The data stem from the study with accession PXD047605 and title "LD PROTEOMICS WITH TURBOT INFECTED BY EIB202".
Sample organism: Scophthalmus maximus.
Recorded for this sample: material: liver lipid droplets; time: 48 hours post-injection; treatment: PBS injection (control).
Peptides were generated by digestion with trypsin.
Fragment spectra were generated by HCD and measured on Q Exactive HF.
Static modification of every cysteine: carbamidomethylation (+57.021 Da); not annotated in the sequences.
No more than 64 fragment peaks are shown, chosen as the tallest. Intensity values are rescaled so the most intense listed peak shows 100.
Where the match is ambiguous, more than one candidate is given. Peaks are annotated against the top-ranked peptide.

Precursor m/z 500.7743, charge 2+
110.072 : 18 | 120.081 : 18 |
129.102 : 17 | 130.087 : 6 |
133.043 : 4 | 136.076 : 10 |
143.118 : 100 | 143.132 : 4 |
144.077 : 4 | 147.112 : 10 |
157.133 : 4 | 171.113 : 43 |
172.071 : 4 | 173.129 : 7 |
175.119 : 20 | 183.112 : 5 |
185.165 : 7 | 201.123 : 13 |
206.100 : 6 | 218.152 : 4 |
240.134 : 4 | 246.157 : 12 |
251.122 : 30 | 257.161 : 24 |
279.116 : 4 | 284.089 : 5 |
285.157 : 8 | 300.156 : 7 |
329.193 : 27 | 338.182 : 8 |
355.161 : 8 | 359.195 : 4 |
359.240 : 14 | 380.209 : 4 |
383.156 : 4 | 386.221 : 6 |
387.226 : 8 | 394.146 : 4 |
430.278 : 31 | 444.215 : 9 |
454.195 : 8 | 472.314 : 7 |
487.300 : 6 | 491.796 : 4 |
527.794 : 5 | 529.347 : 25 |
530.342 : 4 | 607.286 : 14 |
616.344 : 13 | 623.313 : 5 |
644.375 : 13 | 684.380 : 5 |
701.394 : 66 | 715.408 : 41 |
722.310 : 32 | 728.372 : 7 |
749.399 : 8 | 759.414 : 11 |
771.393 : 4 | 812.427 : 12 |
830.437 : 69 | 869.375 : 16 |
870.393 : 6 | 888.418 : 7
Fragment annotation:
y1 +R	175.119
y2 +A	246.157
y3 +I	359.240
y4 +A	430.278
y5 +V	529.347
y6 +D	644.375
y7 +G	701.394
y8 +E	830.437
b2 +GL	171.113
b3 +E	300.156
y8-H2O	812.427
b5-H2O	454.195
a2	143.118
ID: GLEGDVAIAR
Match probability: 0.99
Could also be: none in contention
Mods: none
Monoisotopic mass: 999.5349 Da
Matched intensity: 46%
Cleavages seen: 8 of 9
Neutral mass: 999.534 Da
Residues whose order the peaks leave open: G1-L2